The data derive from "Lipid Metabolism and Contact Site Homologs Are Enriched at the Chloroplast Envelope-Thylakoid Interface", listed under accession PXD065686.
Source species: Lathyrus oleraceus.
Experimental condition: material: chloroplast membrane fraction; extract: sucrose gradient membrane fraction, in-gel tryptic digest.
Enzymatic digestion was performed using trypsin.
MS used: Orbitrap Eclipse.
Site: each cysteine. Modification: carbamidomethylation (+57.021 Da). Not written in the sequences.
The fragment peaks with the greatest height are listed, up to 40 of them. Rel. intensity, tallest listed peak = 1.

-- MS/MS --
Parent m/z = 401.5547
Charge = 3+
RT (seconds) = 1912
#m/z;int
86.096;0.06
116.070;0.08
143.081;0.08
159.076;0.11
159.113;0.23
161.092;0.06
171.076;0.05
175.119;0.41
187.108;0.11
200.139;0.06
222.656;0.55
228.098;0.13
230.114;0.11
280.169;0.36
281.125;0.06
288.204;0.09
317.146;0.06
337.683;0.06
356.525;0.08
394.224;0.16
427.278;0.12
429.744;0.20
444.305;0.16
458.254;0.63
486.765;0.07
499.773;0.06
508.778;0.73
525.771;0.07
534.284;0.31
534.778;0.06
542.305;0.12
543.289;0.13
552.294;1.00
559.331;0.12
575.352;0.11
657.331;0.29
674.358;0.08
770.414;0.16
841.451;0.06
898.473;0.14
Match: VSTGALDDIRR
Conf.: 0.99
Mods: none
Formula: C49H87N17O18
Theoretical neutral mass: 1201.6415 Da
Precursor error: +0.6 ppm
Intensity explained: 83%
Backbone bonds with an ion: 9 of 10
Fragment annotation: 86.096 -> Imm-L/I, 159.076 -> TG internal, 159.113 -> a2, 175.119 -> y1, 187.108 -> b2, 222.656 -> y3++, 230.114 -> TGA internal, 280.169 -> y4++, 317.146 -> STGA internal, 337.683 -> y5++, 394.224 -> y6++, 427.278 -> y3-NH3, 429.744 -> y7++, 444.305 -> y3, 458.254 -> y8++, 499.773 -> y9-H2O++, 508.778 -> y9++, 542.305 -> y4-NH3, 543.289 -> y10-H2O++, 552.294 -> y10++, 559.331 -> y4, 657.331 -> y5-NH3, 674.358 -> y5, 770.414 -> y6-NH3, 841.451 -> y7-NH3, 898.473 -> y8-NH3